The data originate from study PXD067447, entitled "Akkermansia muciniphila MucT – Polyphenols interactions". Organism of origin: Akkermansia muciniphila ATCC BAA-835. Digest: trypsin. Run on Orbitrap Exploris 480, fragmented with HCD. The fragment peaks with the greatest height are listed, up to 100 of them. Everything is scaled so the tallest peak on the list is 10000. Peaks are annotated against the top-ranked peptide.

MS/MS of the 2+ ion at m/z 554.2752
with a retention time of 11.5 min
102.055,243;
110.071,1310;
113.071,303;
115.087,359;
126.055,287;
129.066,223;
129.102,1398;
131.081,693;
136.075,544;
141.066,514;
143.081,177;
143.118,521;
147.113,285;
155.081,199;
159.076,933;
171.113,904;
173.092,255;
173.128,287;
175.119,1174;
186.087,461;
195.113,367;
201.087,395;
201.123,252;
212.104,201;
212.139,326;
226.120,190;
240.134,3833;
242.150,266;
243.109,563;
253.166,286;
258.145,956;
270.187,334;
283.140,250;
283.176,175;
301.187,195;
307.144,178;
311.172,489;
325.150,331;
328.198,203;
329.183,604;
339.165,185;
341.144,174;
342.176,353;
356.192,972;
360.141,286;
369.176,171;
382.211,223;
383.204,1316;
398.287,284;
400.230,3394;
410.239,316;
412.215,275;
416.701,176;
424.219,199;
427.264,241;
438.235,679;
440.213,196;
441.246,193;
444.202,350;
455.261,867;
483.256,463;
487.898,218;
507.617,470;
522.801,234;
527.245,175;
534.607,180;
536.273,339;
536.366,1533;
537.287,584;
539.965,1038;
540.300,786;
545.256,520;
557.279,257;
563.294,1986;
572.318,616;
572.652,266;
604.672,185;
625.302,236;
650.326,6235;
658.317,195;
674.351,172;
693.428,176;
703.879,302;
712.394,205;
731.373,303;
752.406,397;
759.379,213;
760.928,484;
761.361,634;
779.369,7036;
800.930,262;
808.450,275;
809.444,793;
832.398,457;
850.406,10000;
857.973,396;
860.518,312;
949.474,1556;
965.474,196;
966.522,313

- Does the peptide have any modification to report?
  No modification to report.

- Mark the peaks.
  m/z 102.055: immonium E
m/z 131.081: a2
m/z 136.075: immonium Y
m/z 141.066: b2-H2O
m/z 143.118: VA-CO internal
m/z 159.076: b2
m/z 171.113: VA internal
m/z 173.092: AE-CO internal
m/z 173.128: TV-CO internal
m/z 175.119: y1
m/z 201.087: AE internal
m/z 201.123: TV internal
m/z 226.120: PQ internal
m/z 240.134: b3-H2O
m/z 258.145: b3
m/z 301.187: a4
m/z 311.172: b4-H2O
m/z 329.183: b4
m/z 383.204: y3-NH3
m/z 400.230: y3
m/z 416.701: y7-H2O 2+
m/z 440.213: b5-H2O
m/z 527.245: b6-H2O
m/z 545.256: b6
m/z 563.294: y4
m/z 650.326: y5
m/z 761.361: y6-H2O
m/z 779.369: y6
m/z 832.398: y7-H2O
m/z 850.406: y7
m/z 949.474: y8

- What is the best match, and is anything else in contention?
  GTVAESYPQR, 0.99

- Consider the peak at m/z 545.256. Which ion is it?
  The peak at m/z 545.256 is the ion b6, which here means the first 6 residues (GTVAES), charge 1+.